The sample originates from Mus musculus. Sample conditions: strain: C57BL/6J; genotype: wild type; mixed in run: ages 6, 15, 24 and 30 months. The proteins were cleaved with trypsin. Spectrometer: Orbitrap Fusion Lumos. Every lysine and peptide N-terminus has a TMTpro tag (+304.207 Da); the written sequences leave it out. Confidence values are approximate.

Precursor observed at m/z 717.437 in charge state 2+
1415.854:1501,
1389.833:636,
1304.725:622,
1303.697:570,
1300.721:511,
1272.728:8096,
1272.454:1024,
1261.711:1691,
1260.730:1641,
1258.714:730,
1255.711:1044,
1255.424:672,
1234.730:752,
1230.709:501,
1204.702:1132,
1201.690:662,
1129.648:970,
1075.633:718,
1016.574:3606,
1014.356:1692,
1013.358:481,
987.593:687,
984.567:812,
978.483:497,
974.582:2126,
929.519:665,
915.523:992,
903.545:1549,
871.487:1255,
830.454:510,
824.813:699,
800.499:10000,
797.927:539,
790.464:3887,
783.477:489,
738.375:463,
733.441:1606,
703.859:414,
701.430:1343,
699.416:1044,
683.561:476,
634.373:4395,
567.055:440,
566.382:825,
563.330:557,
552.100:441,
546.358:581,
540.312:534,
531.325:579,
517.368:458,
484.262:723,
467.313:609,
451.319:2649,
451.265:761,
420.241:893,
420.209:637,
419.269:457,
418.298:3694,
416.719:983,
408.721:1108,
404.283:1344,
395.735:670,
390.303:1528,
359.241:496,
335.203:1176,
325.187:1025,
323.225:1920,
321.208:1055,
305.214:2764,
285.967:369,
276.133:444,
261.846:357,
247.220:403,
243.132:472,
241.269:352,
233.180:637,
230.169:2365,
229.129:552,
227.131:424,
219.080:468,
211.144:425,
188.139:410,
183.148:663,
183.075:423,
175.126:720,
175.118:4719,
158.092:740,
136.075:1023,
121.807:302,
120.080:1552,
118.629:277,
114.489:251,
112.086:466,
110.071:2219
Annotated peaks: 175.118 y1 | 359.241 y3 | 531.325 y5 | 701.430 y7 | 800.499 y8 | 915.523 y9 | 1016.574 y10 | 418.298 b1 | 634.373 b3 | 733.441 b4 | 790.464 b5 | 903.545 b6 | 974.582 b7 | 1075.633 b8 | 158.092 y1-NH3 | 229.129 y2-NH3 | 783.477 y8-NH3 | 390.303 a1 | 112.086 immonium R-NH3 | 305.214 cleaved tag
Ranking:
1. LTDVGIATLAR - confident
Formula: C57[13C]7H113N15[15N]2O19
Share of listed intensity explained: 41%
Cleavages seen: 9 of 10
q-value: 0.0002
Organism: Mus musculus
Measured neutral mass: 1432.859 Da